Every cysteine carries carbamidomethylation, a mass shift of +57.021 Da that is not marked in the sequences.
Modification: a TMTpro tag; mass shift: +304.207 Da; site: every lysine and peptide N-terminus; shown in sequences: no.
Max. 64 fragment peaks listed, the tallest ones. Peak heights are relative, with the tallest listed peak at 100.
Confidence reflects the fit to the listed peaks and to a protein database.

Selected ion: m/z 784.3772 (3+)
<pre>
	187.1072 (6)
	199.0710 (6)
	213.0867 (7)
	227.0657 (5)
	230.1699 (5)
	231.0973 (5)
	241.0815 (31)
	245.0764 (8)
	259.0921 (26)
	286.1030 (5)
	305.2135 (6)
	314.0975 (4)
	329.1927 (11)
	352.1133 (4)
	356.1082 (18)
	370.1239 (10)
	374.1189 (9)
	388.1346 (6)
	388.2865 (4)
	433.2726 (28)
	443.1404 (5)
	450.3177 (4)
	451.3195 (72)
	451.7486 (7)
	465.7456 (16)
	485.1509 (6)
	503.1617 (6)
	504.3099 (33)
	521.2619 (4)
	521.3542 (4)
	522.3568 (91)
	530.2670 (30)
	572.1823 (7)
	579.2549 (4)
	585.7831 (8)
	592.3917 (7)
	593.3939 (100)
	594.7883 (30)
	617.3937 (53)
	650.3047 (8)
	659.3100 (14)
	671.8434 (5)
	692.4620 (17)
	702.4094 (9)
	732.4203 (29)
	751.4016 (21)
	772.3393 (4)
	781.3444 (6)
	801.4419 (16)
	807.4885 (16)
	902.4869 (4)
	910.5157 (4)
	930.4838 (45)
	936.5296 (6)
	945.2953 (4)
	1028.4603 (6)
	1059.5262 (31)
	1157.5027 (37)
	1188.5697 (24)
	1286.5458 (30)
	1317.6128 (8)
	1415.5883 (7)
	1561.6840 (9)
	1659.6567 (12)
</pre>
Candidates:
  QALDS[Phospho]EEEEEDVAAK, probability 99%
Calculated monoisotopic mass: 2350.1074 Da | Error: +1.0 ppm | Matched intensity: 75% | Bond coverage: 13 of 14 | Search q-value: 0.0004 | Protein: Reticulophagy regulator 2 (RETREG2, Q8NC44) | Protein positions: 381-395 | Species: Homo sapiens | Observed mass: 2350.110 Da | Order not fixed by the main ion series: S5-E6
Identified fragments: {"ED-H2O internal": 227.07, "EE-CO internal": 231.10, "EE-H2O internal": 241.08, "ED internal": 245.08, "EE internal": 259.09, "tag ion": 305.21, "EED-H2O internal": 356.11, "EEE-H2O internal": 370.12, "EED internal": 374.12, "EEE internal": 388.13, "b_1": 433.27, "y_1": 451.32, "EEED internal": 503.16, "b_2": 504.31, "y_2": 522.36, "y_3": 593.39, "b_3": 617.39, "y_4": 692.46, "b_4": 732.42, "b_5-H3PO4": 801.44, "y_5": 807.49, "b_6-H3PO4": 930.48, "y_6": 936.53, "b_6": 1028.46, "b_7-H3PO4": 1059.53, "b_7": 1157.50, "b_8-H3PO4": 1188.57, "b_8": 1286.55, "b_9-H3PO4": 1317.61, "b_9": 1415.59, "b_11-H3PO4": 1561.68, "b_11": 1659.66}

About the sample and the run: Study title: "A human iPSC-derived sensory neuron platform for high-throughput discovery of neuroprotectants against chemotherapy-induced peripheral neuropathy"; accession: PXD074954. Source species: Homo sapiens. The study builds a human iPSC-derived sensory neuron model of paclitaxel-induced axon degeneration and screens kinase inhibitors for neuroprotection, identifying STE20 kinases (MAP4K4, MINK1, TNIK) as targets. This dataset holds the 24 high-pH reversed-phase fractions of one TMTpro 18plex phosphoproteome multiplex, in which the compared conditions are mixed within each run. Sample details: run type: fraction series; extract: Fe-NTA phosphopeptide enrichment; fraction: 17. The peptides come from proteins digested with trypsin. Fragmentation: HCD; instrument: Orbitrap Ascend.